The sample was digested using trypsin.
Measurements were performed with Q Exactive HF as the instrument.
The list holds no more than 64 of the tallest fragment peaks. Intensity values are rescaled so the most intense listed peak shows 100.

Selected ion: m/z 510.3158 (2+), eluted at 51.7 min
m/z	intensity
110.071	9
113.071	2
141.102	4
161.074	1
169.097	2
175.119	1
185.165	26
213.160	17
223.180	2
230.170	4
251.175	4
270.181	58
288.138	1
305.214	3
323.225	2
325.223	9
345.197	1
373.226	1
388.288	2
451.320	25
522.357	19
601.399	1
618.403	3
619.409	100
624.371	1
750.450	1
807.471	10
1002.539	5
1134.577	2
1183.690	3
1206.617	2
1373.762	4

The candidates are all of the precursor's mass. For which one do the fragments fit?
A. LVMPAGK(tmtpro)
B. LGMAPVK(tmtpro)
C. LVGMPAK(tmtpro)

C, i.e. LVGMPAK(tmtpro).

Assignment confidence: near certain
Matched peaks:
451.32 → y1 +K(tmtpro)
522.36 → y2 +A
619.41 → y3 +P
750.45 → y4 +M
807.47 → y5 +G
213.16 → b2 +LV
270.18 → b3 +G
601.40 → y3-H2O
185.17 → a2
141.10 → int PA-CO
169.10 → int PA
288.14 → int VGM
305.21 → intact tag